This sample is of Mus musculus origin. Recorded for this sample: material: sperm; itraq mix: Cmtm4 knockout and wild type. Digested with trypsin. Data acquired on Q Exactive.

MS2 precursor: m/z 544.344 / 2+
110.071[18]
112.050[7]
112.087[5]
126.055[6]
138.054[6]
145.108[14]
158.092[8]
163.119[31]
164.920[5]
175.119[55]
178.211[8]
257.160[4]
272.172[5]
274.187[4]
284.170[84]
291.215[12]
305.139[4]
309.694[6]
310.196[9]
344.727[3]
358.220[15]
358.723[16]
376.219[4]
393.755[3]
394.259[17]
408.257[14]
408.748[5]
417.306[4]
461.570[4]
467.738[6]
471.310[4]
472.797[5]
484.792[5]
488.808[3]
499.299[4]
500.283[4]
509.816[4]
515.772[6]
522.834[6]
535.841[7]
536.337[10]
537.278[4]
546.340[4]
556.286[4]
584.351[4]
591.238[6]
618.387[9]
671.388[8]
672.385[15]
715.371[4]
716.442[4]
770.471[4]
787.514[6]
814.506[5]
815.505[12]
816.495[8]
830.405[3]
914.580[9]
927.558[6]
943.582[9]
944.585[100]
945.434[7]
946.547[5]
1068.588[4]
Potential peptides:
#1 (itraq4)-K(itraq4)SNPVVR (firm)
PTMs: an iTRAQ 4-plex tag on the N-terminus and an iTRAQ 4-plex tag on K1 | Monoisotopic mass: 1086.6753 Da | Source protein: NADH-cytochrome b5 reductase 3 (Cyb5r3, Q9DCN2) | Organism: Mus musculus | Residues the ladder does not order: none
Ion assignments:
175.12  y1
274.19  y2
584.35  y5
671.39  y6
417.31  b1
618.39  b3
358.22  b4²⁺
814.51  b5
158.09  y1-NH3
257.16  y2-NH3
112.09  Imm-R-NH3
145.11  tag ion